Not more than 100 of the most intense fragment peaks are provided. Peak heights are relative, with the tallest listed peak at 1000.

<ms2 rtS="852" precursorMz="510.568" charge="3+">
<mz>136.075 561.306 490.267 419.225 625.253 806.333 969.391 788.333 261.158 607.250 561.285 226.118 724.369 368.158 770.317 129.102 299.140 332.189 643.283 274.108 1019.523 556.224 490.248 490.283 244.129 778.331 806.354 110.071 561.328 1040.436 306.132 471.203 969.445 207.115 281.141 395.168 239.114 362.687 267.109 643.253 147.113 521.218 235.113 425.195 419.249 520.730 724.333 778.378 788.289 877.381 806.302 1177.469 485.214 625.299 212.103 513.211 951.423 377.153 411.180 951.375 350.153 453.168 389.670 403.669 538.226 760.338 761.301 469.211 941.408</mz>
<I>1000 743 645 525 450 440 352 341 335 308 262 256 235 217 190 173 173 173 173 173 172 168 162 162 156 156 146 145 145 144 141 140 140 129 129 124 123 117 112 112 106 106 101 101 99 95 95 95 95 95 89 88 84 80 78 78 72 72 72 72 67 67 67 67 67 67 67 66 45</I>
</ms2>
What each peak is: 147.11 = y_1 +K, 261.16 = y_2 +N, 332.19 = y_3 +A, 419.23 = y_4 +S, 490.27 = y_5 +A, 561.31 = y_6 +A, 724.37 = y_7 +Y, 362.69 = y_7^2, 368.16 = b_3 +TEH, 469.21 = b_4 +T, 806.33 = b_7 +SSY, 403.67 = b_7^2, 969.39 = b_8 +Y, 1040.44 = b_9 +A, 520.73 = b_9^2, 129.10 = y_1-H2O, 244.13 = y_2-NH3, 350.15 = b_3-H2O, 538.23 = b_5-H2O, 625.25 = b_6-H2O, 788.33 = b_7-H2O, 951.38 = b_8-H2O, 941.41 = a_8, 239.11 = int(HT), 267.11 = int(EH), 110.07 = imm(H), 136.08 = imm(Y)
Putative IDs:
  TEHTSSYYAASANK 0.99
PTMs: none
Calculated monoisotopic mass: 1528.6794 Da
Share of listed intensity explained: 57%
Bonds covered: 9 of 13
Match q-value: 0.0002
Protein match: Gamma-glutamylputrescine oxidoreductase (puuB, P37906)
Location: 2-15
Taxon: Escherichia coli
Measured neutral mass: 1528.682 Da
Stretches of unproven order: T1-H3, S5-Y7

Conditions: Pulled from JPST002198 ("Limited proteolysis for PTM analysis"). Proteins were subjected to digestion with trypsin. The data come from TripleTOF 5600.